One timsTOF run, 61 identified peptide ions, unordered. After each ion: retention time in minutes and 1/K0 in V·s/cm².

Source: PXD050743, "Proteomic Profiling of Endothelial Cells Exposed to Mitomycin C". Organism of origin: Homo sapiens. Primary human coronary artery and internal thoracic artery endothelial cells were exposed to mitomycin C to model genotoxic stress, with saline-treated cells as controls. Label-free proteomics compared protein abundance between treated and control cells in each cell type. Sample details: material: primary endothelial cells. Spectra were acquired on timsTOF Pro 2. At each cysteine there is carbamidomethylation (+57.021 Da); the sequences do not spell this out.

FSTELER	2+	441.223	15.3	0.781
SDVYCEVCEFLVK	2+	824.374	52.2	1.053
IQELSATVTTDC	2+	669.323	24.3	0.940
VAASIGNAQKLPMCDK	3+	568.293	21.3	0.808
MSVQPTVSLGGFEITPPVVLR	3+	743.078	60.8	1.019
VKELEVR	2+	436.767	9.5	0.793
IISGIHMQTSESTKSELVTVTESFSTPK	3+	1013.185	44.5	1.095
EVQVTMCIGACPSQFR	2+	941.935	38.7	1.116
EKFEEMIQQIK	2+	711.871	33.0	1.014
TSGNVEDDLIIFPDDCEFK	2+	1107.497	54.3	1.200
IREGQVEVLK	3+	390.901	15.3	0.771
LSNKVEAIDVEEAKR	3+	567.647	16.1	0.880
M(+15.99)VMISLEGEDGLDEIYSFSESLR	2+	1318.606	61.3	1.351
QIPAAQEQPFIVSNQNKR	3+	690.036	25.4	0.974
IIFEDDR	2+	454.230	20.2	0.806
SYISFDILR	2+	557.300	51.3	0.888
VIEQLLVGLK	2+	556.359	47.2	0.883
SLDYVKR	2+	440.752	9.7	0.795
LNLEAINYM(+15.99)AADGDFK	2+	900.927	43.0	1.109
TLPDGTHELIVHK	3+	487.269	18.7	0.778
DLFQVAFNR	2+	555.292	47.0	0.878
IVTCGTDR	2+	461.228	7.1	0.817
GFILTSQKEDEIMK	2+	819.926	31.9	1.124
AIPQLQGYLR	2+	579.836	37.6	0.905
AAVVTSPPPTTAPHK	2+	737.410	12.7	1.023
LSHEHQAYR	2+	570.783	5.4	0.889
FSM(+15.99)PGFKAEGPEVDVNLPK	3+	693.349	37.5	0.946
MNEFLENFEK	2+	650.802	39.1	0.938
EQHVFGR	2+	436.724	8.6	0.787
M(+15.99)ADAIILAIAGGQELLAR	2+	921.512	61.4	1.259
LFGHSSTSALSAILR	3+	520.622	43.9	0.781
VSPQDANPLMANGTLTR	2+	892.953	33.2	1.100
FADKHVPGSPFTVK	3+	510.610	21.1	0.832
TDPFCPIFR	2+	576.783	42.3	0.886
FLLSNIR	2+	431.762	34.4	0.811
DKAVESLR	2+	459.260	8.3	0.829
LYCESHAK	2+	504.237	6.0	0.868
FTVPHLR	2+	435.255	24.5	0.808
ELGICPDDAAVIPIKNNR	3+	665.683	39.0	0.958
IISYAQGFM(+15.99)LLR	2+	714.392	50.5	0.994
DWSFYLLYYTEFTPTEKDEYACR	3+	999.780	61.1	1.039
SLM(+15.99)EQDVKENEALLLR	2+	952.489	31.5	1.188
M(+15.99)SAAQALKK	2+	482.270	6.5	0.860
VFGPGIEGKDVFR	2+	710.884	31.9	1.028
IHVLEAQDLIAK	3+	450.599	34.0	0.742
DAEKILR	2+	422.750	9.7	0.780
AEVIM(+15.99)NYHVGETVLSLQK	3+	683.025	37.9	0.938
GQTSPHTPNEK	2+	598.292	5.8	0.900
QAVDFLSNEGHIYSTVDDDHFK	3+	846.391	39.5	1.041
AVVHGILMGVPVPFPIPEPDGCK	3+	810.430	60.8	0.931
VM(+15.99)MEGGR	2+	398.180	6.8	0.731
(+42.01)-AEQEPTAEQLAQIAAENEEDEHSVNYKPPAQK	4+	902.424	40.8	1.085
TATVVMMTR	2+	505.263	20.0	0.839
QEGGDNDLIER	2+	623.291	13.3	0.907
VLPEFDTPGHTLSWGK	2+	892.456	41.8	1.136
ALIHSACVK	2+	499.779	10.9	0.857
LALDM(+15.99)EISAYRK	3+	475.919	26.7	0.772
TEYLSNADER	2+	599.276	11.5	0.944
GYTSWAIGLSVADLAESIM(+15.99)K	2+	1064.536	61.9	1.239
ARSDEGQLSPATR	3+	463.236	8.3	0.747
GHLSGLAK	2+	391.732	7.9	0.788